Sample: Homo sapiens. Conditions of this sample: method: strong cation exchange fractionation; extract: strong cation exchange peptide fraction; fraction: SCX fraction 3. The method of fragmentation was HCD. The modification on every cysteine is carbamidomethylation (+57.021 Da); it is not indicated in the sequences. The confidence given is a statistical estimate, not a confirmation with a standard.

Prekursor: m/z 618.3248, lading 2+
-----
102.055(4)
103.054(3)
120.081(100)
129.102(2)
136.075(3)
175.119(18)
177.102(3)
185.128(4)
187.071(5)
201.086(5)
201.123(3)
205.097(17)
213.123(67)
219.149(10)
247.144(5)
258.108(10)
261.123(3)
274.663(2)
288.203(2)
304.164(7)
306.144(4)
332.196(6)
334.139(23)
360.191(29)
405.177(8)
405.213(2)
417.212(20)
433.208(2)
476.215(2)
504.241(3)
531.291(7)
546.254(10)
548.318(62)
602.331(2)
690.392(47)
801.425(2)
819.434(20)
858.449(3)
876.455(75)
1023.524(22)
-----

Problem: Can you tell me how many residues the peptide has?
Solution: Its length is 11 residues.

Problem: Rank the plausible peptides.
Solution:
1. [Acetyl]-AVFGEAAPYLR (confidence 99%)

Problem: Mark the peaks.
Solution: 120.081 is imm F; 876.455 is y8; 213.123 is b2; 548.318 is y4; 690.392 is y6; 360.191 is b3; 334.139 is internal FGE; 1023.524 is y9; 417.212 is b4; 819.434 is y7; 175.119 is y1; 205.097 is internal FG; 546.254 is b5; 258.108 is internal GEA; 219.149 is internal VF-CO; 405.177 is internal FGEA; 531.291 is y4-NH3; 304.164 is internal VFG; 332.196 is a3; 247.144 is internal VF; 187.071 is internal GE; 201.086 is internal EA; 102.055 is imm E; 185.128 is a2; 136.075 is imm Y; 177.102 is internal FG-CO; 261.123 is internal PY; 858.449 is y8-H2O; 433.208 is internal VFGE; 288.203 is y2; 602.331 is y5-NH3; 801.425 is y7-H2O

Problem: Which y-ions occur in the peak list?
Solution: y1, y2, y4, y6, y7, y8 and y9.

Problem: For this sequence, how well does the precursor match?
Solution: The m/z calculates to 618.3246, so the error is +0.3 ppm.

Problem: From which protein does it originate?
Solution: Myosin-8 (MYH8, P13535), residues 10 to 20.